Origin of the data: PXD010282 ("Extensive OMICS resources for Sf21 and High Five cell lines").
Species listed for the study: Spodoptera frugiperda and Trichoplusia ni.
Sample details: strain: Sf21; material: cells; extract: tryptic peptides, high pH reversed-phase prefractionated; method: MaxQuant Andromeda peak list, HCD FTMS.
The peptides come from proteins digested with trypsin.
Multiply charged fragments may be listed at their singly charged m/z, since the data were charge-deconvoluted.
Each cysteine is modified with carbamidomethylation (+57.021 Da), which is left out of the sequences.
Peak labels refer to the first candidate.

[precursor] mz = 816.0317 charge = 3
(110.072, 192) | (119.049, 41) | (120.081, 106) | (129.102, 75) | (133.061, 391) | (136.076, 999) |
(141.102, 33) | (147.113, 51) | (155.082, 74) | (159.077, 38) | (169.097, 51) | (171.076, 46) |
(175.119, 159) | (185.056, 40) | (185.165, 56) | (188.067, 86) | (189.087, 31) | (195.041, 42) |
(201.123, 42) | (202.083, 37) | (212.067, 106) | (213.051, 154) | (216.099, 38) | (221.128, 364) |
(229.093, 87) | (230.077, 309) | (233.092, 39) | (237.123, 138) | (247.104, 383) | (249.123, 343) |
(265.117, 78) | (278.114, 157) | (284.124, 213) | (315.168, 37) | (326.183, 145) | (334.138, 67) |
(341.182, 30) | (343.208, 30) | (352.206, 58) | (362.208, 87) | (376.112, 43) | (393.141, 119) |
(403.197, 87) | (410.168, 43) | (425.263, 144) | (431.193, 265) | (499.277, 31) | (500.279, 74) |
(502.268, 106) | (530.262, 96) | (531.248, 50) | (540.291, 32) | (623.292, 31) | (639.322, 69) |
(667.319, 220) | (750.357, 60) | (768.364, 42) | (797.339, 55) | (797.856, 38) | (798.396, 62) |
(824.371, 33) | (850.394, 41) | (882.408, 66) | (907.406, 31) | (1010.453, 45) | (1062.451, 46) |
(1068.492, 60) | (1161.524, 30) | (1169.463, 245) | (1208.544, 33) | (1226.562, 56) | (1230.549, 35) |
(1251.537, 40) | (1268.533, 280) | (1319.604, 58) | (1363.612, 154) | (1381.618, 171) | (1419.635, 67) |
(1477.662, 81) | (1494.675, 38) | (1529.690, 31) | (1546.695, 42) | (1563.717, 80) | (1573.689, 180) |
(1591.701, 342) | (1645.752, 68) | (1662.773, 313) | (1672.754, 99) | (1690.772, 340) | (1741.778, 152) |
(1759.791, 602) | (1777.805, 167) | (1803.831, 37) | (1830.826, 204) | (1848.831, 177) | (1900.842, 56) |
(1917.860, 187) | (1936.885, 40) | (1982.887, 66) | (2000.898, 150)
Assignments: y1 +N = 133.061, y2 +N = 247.104, y3 +Y = 410.168, b2 +PG = 155.082, b3 +E = 284.124, b4 +F = 431.193, b5 +V = 530.262, b6 +H = 667.319, b7 +T = 768.364, b8 +N = 882.408, b9 +W = 1068.492, b11 +TG = 1226.562, b12 +H = 1363.612, b14 +GG = 1477.662, b15 +N = 1591.701, b16 +V = 1690.772, b17 +S = 1777.805, b18 +A = 1848.831, y2-H2O = 229.093, y2-NH3 = 230.077, y3-NH3 = 393.141, b7-H2O = 750.357, b11-H2O = 1208.544, b15-H2O = 1573.689, b16-H2O = 1672.754, b17-H2O = 1759.791, b18-H2O = 1830.826, b19-H2O = 1917.860, b20-NH3 2+ = 1010.453, a4 = 403.197, a5 = 502.268, a6 = 639.322, a15 = 1563.717, a16 = 1662.773, TG internal = 159.077, ST-H2O internal = 171.076, ST internal = 189.087, TN internal = 216.099, TY-CO internal = 237.123, TY internal = 265.117, YN internal = 278.114, GEF internal = 334.138, imm H = 110.072, imm F = 120.081, imm Y = 136.076
Peptide matches:
1) PGEFVHTNWTGHGGNVSASTYNN (0.98)
PTMs: none
Formula: C106H148N32O36
Monoisotopic mass: 2445.0734 Da
Matched intensity: 63%
Bonds covered: 18 of 22
Neutral mass: 2445.073 Da